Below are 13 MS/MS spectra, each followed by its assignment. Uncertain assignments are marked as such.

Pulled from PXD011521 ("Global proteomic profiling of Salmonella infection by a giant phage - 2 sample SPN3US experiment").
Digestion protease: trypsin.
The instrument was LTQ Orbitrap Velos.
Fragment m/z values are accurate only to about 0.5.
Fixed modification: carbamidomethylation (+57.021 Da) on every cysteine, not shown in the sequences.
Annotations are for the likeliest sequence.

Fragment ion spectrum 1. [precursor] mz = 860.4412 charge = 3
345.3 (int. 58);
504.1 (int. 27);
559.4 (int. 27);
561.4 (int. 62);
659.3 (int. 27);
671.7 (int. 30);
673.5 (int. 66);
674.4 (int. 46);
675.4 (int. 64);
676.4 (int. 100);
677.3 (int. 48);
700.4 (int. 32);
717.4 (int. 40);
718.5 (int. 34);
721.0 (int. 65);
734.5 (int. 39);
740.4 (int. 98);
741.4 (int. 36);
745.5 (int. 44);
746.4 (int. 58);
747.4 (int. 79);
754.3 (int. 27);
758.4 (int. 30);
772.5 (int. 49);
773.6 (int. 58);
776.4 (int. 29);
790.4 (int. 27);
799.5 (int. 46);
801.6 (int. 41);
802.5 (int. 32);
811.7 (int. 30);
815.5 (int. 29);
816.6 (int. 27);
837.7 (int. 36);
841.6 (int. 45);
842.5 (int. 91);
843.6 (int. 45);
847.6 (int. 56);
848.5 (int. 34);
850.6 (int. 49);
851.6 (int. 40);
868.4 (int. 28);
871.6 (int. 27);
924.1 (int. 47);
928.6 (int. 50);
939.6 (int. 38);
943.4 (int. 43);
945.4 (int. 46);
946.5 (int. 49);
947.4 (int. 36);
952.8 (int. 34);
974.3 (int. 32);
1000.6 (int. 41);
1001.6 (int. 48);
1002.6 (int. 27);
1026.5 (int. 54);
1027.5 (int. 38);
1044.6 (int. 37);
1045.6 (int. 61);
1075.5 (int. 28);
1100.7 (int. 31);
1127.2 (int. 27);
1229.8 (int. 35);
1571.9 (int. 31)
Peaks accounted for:
y(4): 504.1
y(5) +G: 561.4
y(6) +N: 675.4
y(7) +A: 746.4
y(12)++: 659.3
b(7): 700.4
b(14)++: 745.5
b(18)++: 952.8
b(8) or b(15)++: 801.6
Proposed peptide: LDIATGETIEFAEVLMVANGEEVK via the M+1 peak [about even] or LDIATGETVEFAEVLMIANGEEVK via the M+1 peak [less likely] or LDIATGETIEFAEVLMVAN[Deamidated]GEEVK [less likely]

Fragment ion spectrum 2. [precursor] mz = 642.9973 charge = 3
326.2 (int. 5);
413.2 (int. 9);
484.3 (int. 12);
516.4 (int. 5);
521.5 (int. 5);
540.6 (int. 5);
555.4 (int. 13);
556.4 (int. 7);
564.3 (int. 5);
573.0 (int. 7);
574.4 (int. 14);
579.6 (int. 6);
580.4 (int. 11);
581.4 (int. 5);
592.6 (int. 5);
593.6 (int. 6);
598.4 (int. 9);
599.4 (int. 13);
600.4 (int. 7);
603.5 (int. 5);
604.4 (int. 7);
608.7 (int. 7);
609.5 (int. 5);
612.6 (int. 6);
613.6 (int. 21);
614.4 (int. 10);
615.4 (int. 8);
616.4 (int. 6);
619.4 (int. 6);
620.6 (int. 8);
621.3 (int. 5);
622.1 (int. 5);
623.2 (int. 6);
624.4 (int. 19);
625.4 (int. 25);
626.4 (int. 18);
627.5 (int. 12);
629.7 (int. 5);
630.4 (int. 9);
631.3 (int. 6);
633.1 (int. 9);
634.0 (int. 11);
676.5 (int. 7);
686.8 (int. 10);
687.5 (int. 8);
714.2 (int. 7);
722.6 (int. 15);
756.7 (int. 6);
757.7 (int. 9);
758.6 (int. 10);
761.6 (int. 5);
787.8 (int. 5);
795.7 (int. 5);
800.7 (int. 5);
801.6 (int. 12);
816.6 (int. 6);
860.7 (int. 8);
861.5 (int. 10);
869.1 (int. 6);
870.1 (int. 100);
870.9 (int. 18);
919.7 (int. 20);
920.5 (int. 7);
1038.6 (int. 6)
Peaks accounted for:
y(3) +HVA: 326.2
y(4) +S: 413.2
y(5) +A: 484.3
y(6) +A: 555.4
b(9)++: 516.4
b(10)++ +L: 573.0
b(11)++ +D: 630.4
b(12)++ +I: 686.8
b(13)++ +A: 722.6
b(15)++ +AS: 801.6
b(16)++ +H: 870.1
b(17)++ +V: 919.7
Proposed peptide: LLNSE[Methyl]EM[Oxidation]ALLDIAASHVA [less likely] or LLNSEE[Methyl]M[Oxidation]ALLDIAASHVA [less likely]

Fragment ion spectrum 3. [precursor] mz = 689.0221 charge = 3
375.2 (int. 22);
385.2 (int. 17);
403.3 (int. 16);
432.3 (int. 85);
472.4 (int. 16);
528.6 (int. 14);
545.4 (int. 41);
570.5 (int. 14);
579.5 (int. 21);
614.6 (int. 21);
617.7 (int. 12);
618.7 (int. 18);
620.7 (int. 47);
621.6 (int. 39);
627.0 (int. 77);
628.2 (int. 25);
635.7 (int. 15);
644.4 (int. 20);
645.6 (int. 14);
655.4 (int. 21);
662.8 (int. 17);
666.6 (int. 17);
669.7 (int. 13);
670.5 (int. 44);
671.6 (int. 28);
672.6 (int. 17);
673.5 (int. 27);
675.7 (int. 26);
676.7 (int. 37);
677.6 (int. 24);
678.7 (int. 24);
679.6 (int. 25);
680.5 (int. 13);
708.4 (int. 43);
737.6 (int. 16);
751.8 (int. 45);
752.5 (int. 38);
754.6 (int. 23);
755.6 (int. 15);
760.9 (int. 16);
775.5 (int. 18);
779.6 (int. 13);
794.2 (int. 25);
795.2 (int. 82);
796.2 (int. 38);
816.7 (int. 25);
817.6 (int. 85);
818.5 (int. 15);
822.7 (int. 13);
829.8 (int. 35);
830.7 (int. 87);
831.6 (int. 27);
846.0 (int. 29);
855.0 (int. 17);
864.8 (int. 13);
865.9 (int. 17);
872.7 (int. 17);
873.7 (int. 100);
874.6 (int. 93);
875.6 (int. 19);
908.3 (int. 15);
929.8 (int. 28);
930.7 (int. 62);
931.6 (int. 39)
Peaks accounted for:
y(3) +AER: 375.2
y(4) +G: 432.3
y(5) +L: 545.4
y(6) +Y: 708.4
y(7) +S: 795.2
y(11)++: 618.7
b(9)++: 472.4
b(11)++ +LT: 579.5
b(13)++ +LS: 679.6
b(14)++ +Y: 760.9
b(15)++ +L: 817.6
b(16)++ +G: 846.0
b(12)-H2O++: 627.0
b(13)-H2O++: 670.5
y(7) iso1: 796.2
Proposed peptide: [Acetyl]-TMLNP[Oxidation]GSALLTLSYLGAER [about even] or [Acetyl]-TM[Oxidation]LNPGSALLTLSYLGAER [less likely]

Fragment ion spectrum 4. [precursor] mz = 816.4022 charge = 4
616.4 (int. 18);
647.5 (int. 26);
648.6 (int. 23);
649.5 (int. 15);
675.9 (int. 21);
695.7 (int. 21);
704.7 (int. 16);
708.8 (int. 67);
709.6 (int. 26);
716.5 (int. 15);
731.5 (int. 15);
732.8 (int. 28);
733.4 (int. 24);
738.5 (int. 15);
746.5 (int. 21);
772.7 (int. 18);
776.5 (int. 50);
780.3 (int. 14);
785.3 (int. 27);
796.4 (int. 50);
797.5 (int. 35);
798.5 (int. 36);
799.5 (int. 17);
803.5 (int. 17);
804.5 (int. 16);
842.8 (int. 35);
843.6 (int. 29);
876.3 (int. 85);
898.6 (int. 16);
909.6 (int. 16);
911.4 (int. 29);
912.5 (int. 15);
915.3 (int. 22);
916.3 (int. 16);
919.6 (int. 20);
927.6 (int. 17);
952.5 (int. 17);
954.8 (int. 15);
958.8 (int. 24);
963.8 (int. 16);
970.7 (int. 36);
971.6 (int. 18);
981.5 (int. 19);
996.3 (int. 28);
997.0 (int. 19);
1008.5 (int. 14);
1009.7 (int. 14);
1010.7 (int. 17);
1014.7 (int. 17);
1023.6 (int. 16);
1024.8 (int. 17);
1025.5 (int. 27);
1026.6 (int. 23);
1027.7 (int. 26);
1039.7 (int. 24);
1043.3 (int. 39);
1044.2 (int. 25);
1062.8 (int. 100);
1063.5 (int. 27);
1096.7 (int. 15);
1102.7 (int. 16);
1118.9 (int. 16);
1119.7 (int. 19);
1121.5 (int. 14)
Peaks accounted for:
y(6): 796.4
y(7) +D: 911.4
y(17)++: 1025.5
b(17)++: 970.7
b(19)++ +IA: 1062.8
b(19)+++: 708.8
y(7) iso1: 912.5
Proposed peptide: ELGTKDDLLEVAM[Oxidation]ELEHIALN[Deamidated]DPYFIEK [about even] or ELGTKDDLLEVAM[Oxidation]ELEHIALNDPYFIEK via the M+1 peak [less likely] or ELGTKDDLLEVAMELEH[Oxidation]IALN[Deamidated]DPYFIEK [less likely]

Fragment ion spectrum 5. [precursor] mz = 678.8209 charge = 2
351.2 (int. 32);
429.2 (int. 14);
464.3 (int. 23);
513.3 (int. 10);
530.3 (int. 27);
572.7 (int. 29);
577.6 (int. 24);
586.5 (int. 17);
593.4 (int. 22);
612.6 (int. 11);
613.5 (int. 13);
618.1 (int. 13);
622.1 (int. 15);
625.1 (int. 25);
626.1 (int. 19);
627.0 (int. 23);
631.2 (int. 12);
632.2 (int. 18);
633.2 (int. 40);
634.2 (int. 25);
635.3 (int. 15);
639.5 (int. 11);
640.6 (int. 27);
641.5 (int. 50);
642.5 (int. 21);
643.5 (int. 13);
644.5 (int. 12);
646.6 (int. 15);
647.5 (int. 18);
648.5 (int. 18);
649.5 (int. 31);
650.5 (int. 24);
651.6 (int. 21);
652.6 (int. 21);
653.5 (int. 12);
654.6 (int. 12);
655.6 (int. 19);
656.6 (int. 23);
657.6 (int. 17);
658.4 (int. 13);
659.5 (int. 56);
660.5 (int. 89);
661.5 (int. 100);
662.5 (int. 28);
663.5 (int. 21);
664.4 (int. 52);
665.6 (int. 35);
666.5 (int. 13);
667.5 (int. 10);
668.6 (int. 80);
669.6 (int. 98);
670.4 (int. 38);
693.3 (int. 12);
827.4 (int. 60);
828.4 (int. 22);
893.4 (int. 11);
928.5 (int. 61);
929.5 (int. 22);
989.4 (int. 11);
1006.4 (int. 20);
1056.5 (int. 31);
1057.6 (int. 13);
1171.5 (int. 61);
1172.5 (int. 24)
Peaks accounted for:
y(3) +GFK: 351.2
y(4) +I: 464.3
y(5) +Q[Deamidated]: 593.4
y(6) +A: 664.4
y(7) +Y: 827.4
y(8) +T: 928.5
y(9) +Q: 1056.5
y(10) +D: 1171.5
y(10)++: 586.5
y(11)++ +A: 622.1
b(4): 429.2
b(5) +T: 530.3
b(6) +Y: 693.3
b(8) +AQ[Deamidated]: 893.4
b(9) +I: 1006.4
b(5)-NH3: 513.3
b(9)-NH3: 989.4
p-H2O++: 669.6
y(7) iso1: 828.4
y(8) iso1: 929.5
y(9) iso1: 1057.6
y(10) iso1: 1172.5
Proposed peptide: NADQTYAQ[Deamidated]IGFK [almost certain]
Modifications: deamidation on Q8 | Chemical formula: C60H89N15O21 | Calculated monoisotopic mass: 1355.6357 Da | Precursor error: -6.3 ppm | Residues whose order the peaks leave open: G10-K12

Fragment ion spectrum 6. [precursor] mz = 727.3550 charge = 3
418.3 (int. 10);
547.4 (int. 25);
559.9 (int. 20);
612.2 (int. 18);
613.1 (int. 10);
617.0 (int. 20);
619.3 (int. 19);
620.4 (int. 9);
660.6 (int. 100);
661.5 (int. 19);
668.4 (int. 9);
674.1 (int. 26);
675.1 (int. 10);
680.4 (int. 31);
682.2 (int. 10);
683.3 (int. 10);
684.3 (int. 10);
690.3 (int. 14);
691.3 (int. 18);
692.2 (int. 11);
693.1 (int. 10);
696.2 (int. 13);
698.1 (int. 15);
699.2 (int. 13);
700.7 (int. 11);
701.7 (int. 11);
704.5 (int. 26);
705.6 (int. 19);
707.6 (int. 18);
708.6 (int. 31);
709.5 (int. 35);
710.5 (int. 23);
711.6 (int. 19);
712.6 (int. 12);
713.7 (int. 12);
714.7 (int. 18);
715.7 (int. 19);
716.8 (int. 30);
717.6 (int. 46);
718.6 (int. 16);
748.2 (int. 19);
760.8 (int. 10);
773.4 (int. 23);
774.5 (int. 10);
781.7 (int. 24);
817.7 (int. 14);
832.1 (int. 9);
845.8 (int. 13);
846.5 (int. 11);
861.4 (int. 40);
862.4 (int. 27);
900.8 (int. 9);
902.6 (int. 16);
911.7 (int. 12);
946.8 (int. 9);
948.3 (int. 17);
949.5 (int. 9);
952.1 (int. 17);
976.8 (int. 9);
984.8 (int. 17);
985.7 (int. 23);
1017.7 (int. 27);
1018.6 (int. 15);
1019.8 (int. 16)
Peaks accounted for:
y(4): 418.3
y(5) +E: 547.4
y(7) +LL: 773.4
y(8) +E: 902.6
y(10)++ +SQ[Deamidated]: 559.9
y(11)++ +N: 617.0
y(13)++ +LS: 716.8
y(14)++ +E: 781.7
y(18)++: 1019.8
b(6): 619.3
b(7) +E: 748.2
b(8) +L: 861.4
b(9) +S: 948.3
b(13)++: 704.5
b(14)++ +L: 760.8
b(15)++ +L: 817.7
b(19)++: 1017.7
y(6) or y(12)++: 660.6
b(6) iso1: 620.4
y(7) iso1: 774.5
b(8) iso1: 862.4
b(9) iso1: 949.5
Proposed peptide: AAPSYEELSNSQ[Deamidated]ELLETGIK [about even] or AAPSYEELSN[Deamidated]SQELLETGIK [about even]

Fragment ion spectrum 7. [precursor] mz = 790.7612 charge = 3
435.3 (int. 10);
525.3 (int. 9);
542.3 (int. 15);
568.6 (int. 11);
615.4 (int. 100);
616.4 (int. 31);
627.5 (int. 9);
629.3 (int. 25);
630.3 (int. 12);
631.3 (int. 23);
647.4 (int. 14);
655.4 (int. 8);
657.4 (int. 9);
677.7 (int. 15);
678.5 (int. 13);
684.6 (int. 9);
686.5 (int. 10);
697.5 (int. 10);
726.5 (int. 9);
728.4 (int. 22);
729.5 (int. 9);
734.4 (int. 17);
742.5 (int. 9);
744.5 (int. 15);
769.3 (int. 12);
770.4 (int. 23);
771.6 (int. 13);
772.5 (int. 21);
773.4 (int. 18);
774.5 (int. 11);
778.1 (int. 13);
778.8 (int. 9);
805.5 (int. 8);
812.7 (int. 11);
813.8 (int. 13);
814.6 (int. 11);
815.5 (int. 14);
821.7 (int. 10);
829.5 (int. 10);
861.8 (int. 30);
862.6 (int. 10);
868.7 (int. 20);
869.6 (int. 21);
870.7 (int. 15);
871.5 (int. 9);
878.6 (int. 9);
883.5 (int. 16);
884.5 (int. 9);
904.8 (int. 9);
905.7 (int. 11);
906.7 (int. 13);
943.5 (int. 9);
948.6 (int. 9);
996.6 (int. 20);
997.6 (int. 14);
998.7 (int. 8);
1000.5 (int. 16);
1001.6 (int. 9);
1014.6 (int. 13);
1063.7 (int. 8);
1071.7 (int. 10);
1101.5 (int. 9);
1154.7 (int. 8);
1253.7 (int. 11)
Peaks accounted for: no assignments
Proposed peptide: unknown

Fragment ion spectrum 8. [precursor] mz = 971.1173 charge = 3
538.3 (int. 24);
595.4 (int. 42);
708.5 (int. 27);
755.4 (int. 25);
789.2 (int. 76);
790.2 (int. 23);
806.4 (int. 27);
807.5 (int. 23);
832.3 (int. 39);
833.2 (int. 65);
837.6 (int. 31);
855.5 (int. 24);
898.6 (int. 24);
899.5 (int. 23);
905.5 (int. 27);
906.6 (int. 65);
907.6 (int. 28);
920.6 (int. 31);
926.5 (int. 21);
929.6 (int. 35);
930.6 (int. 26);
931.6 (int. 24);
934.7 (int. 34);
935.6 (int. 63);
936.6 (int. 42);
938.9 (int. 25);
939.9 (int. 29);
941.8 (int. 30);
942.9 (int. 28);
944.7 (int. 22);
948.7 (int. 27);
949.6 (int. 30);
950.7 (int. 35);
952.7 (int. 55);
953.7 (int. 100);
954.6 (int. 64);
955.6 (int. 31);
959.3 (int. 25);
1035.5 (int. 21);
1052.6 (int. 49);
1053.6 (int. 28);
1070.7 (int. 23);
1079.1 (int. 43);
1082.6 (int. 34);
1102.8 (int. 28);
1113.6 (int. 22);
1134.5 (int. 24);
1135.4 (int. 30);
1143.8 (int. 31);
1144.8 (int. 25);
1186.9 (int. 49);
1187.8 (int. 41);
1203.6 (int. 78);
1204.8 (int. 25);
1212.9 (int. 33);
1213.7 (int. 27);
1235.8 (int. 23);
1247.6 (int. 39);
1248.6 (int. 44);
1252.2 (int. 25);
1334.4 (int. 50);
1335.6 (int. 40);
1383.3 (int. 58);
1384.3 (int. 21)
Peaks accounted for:
y(4): 538.3
y(5) +G: 595.4
y(6) +L: 708.5
y(7) +E: 837.6
y(9) +SQ: 1052.6
y(15)++: 833.2
y(16)++ +F: 906.6
y(20)++: 1079.1
y(21)++ +E: 1143.8
b(6): 755.4
b(11): 1247.6
b(20)++: 1102.8
b(23)++ +LGE: 1252.2
y(19)++ or y(9)-NH3: 1035.5
y(9) iso1: 1053.6
Proposed peptide: FDYLSESGSNFSPSLN[Deamidated]LSQELGEYVK [about even] or FDYLSESGSN[Deamidated]FSPSLNLSQELGEYVK [less likely] or FDYLSESGSNFSPSLNLSQ[Deamidated]ELGEYVK [less likely]

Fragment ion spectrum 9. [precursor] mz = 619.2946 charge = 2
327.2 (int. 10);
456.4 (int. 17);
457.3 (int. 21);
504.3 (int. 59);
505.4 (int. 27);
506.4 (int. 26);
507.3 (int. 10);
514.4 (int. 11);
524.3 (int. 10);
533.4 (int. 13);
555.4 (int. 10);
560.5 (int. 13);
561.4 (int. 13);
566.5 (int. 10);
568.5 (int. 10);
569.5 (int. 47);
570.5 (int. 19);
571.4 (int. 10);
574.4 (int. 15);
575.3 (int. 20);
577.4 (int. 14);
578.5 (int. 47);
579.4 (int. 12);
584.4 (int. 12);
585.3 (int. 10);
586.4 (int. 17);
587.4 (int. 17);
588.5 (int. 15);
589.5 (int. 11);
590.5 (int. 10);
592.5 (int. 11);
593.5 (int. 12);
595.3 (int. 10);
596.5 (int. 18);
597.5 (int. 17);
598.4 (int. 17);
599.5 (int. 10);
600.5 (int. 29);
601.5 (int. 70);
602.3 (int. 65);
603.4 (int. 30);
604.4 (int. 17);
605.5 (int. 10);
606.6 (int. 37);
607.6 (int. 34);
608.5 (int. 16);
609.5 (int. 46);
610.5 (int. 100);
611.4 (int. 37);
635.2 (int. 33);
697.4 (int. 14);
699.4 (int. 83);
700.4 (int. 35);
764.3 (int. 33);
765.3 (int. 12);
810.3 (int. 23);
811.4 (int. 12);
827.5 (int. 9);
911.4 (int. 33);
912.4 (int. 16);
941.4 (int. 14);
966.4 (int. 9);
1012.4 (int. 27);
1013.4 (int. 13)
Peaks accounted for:
y(5): 635.2
y(6) +E: 764.3
y(7) +F: 911.4
y(8) +T: 1012.4
b(3) +[Delta:H(2)C(2)]-QAT: 327.2
p-H2O++: 610.5
y(6) iso1: 765.3
y(7) iso1: 912.4
y(8) iso1: 1013.4
Proposed peptide: [Delta:H(2)C(2)]-QATFEEM[Oxidation]IAR [about even]

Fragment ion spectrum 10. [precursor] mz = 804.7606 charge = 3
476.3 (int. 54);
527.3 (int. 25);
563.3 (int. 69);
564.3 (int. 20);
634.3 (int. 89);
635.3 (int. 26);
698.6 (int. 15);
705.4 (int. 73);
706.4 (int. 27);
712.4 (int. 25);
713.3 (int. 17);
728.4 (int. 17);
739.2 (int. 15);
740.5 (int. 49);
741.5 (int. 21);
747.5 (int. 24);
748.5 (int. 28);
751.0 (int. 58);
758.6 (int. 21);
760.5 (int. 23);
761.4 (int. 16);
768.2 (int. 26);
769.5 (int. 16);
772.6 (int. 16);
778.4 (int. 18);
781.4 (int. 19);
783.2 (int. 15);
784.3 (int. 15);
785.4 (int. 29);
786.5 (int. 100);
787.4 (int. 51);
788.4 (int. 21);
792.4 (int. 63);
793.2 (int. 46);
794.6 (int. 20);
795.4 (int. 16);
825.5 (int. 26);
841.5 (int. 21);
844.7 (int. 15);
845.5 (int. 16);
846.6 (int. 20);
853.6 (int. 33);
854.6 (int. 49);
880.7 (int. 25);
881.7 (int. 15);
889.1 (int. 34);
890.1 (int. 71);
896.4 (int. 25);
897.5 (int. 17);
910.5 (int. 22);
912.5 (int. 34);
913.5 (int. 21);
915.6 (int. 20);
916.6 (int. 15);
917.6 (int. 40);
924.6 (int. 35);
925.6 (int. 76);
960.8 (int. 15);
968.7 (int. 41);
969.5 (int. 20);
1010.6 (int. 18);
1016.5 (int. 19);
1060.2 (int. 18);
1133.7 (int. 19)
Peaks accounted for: no assignments
Proposed peptide: no reliable match

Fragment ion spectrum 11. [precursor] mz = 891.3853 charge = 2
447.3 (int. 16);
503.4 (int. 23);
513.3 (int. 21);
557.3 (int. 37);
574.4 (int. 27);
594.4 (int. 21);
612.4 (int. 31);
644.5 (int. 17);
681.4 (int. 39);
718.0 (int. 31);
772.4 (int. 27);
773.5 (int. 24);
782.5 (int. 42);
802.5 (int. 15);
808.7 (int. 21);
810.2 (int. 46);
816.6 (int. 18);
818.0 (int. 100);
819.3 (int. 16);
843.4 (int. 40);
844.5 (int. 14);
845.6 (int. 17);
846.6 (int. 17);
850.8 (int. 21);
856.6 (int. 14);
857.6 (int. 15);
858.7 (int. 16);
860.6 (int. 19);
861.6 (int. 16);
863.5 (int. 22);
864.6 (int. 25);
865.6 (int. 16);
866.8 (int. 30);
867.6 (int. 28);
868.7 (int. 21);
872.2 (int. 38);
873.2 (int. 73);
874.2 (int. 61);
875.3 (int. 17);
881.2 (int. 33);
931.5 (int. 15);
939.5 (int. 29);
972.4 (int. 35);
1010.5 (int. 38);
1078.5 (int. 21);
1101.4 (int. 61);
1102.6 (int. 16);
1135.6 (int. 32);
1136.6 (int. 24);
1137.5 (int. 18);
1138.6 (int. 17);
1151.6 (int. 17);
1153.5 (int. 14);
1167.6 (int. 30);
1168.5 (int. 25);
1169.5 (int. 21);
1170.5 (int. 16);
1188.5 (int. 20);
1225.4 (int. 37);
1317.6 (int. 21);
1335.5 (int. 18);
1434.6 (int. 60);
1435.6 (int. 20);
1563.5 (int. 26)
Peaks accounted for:
y(4): 447.3
y(5) +F: 594.4
y(6) +S: 681.4
y(7) +E: 810.2
y(8) +E: 939.5
y(9) +A: 1010.5
y(11) +SQ: 1225.4
b(5): 557.3
b(6) +S: 644.5
b(7) +Q: 772.4
b(8) +A: 843.4
b(9) +E: 972.4
b(10) +E: 1101.4
b(11) +S: 1188.5
b(12) +F: 1335.5
b(13) +V: 1434.6
b(14) +E: 1563.5
b(12)-H2O: 1317.6
b(8) iso1: 844.5
b(10) iso1: 1102.6
b(13) iso1: 1435.6
Proposed peptide: [Acetyl]-SQDLASQAEESFVEAE [about even]

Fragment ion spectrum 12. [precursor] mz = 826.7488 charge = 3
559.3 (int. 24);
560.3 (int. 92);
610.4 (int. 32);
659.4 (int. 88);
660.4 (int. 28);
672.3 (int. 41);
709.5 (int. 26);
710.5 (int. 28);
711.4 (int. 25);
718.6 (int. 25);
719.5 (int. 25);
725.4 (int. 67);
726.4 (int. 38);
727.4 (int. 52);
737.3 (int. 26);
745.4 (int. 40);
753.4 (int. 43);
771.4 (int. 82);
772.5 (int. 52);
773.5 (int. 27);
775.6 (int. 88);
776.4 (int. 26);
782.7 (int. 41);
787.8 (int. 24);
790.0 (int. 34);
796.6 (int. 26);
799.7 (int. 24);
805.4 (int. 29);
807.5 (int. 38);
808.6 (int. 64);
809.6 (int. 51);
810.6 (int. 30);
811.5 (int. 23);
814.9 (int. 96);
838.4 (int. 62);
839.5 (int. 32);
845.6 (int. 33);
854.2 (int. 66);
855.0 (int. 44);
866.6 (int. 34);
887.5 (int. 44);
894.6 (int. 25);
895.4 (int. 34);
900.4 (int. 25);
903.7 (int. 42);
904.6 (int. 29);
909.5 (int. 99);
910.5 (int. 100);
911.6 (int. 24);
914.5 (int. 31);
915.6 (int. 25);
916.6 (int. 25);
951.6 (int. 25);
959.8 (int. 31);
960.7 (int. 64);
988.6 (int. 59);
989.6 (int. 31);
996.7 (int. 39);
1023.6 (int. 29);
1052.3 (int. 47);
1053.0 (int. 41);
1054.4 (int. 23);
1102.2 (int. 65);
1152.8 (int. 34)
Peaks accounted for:
y(5): 560.3
y(6) +V: 659.4
y(7) +I: 772.5
y(8) +D: 887.5
y(9) +T: 988.6
y(15)++: 790.0
y(18)++ +LVE: 960.7
b(6): 559.3
b(7) +L: 672.3
b(8) +V: 771.4
b(9) +E: 900.4
b(16)++: 796.6
b(18)++ +DI: 910.5
b(22)++: 1102.2
b(23)++ +T: 1152.8
y(6) iso1: 660.4
y(7) iso1: 773.5
y(9) iso1: 989.6
Proposed peptide: VDTGSVLVESAGE[Methyl]TMTDIVNAVTR [less likely] or VDTGSVLVE[Methyl]SAGETMTDIVNAVTR [less likely]

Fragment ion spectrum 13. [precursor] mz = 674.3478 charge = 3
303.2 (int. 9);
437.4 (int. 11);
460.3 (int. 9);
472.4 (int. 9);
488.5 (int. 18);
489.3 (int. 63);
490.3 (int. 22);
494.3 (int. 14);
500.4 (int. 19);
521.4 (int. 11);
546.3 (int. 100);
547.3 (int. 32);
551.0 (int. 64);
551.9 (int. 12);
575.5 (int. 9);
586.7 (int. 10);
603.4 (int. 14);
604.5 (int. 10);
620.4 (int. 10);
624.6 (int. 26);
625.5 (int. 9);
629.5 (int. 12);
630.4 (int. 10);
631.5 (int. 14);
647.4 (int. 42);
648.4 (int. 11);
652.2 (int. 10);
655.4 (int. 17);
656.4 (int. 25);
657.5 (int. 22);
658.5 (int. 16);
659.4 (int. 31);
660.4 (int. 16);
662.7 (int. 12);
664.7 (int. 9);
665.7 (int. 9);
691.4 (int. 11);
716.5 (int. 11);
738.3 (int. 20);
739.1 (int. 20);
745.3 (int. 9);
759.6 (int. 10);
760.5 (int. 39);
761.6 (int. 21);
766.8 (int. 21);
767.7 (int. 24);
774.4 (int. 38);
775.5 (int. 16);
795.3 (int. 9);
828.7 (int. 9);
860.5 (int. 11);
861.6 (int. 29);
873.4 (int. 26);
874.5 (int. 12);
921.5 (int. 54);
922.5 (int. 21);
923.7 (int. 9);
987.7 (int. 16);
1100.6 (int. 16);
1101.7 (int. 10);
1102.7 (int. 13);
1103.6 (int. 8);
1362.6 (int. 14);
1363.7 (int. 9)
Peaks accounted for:
y(2) +QR: 303.2
y(4) +GE: 489.3
y(5) +G: 546.3
y(6) +L: 659.4
y(7) +D: 774.4
y(8) +F: 921.5
y(11)++ +INL: 631.5
b(5): 500.4
b(6) +F: 647.4
b(7) +I: 760.5
b(9) +IN: 987.7
b(9)++: 494.3
b(10) +L: 1100.6
b(10)++: 551.0
b(11)++ +F: 624.6
y(4) iso1: 490.3
y(5) iso1: 547.3
b(6) iso1: 648.4
y(6) iso1: 660.4
y(7) iso1: 775.5
y(8) iso1: 922.5
b(10) iso1: 1101.7
Proposed peptide: [Acetyl]-VTDAAFIINLFDLGGEQR [more likely than not]